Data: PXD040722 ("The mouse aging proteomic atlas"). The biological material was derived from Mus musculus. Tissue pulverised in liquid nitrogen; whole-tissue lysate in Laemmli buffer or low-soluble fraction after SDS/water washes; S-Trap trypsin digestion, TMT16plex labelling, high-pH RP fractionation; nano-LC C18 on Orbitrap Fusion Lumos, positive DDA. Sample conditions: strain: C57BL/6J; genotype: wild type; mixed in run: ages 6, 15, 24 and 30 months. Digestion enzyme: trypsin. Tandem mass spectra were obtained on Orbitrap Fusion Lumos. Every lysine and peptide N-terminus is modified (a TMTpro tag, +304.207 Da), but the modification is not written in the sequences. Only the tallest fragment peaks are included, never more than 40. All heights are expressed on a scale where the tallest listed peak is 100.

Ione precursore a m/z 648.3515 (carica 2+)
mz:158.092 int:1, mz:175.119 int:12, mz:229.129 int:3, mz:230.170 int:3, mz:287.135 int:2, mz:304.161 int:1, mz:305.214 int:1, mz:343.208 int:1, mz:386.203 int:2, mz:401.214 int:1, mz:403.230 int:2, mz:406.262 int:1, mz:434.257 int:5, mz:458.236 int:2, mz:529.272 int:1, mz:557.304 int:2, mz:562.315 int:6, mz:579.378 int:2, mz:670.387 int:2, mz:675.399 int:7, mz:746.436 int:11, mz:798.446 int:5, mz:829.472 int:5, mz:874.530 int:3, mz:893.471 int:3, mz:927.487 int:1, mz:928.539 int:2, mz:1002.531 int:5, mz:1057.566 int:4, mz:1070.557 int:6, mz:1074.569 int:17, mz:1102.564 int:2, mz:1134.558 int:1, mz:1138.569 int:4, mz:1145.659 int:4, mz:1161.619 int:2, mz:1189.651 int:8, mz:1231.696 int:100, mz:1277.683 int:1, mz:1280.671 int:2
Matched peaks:
175.119	y1
304.161	y2
403.230	y3
434.257	b1
562.315	b2
675.399	b3
746.436	b4
893.471	b5
158.092	y1-NH3
287.135	y2-NH3
386.203	y3-NH3
557.304	y5-CH4SO
670.387	y6-CH4SO
798.446	y7-CH4SO
829.472	b5-CH4SO
928.539	b6-CH4SO
406.262	a1
305.214	tag ion
Rank 1: EQLAM(+15.99)VER
Estimated confidence: 0.99
Modifications: oxidation on M5
Elemental formula: C48[13C]7H95N13[15N]2O18S
Precursor mass error: +0.7 ppm
Intensity explained: 29%
Backbone bonds with an ion: 7 of 7